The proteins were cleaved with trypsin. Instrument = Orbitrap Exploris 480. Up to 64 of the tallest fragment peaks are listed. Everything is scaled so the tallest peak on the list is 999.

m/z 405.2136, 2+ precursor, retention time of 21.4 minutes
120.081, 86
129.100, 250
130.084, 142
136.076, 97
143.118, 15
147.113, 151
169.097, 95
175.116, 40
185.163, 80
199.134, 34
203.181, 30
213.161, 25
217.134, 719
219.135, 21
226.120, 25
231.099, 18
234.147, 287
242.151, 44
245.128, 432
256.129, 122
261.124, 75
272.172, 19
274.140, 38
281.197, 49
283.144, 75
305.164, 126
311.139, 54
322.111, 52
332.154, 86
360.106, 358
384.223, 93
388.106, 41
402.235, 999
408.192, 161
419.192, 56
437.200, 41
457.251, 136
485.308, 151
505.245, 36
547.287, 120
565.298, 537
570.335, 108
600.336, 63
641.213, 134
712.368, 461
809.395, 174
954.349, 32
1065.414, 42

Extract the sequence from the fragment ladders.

Given a precursor m/z of 405.2136 and a charge of 2+, the neutral mass equals 808.413 Da.

In the y series, reading runs from the C-terminus and begins at water plus a proton (19.018):
y1 147.113: +128.095 = K
y2 234.147: +87.034 = S
y4 402.235: +168.088 = a gap (could be A + P, in either order)
y5 565.298: +163.063 = Y
y6 712.368: +147.070 = F
How far from the last y ion to MH+? 97.05 = P

b series, read from the N-terminus, starting from a proton (1.007):
b2 245.128: +244.121 = a gap (could be F + P, or L/I + M, in either order)
b3 408.192: +163.064 = Y
b4 505.245: +97.053 = P
How far from the last b ion to MH+ minus water? 286.16 = unidentified residues

Given the precursor mass, the b ion at 505.245 and the y ion at 234.147 break bonds that are 71.04 apart: A

This spectrum was matched to PFYPASK, which has a computed mass of 808.412 Da.

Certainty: high, 99%
Peak assignments: 120.081 -> F immonium, 130.084 -> y1-NH3, 136.076 -> Y immonium, 147.113 -> y1, 169.097 -> PA internal, 217.134 -> a2, 234.147 -> y2, 245.128 -> b2, 256.129 -> PAS internal, 261.124 -> YP internal, 283.144 -> FY-CO internal, 311.139 -> FY internal, 384.223 -> y4-H2O, 402.235 -> y4, 408.192 -> b3, 419.192 -> YPAS internal, 505.245 -> b4, 547.287 -> y5-H2O, 565.298 -> y5, 712.368 -> y6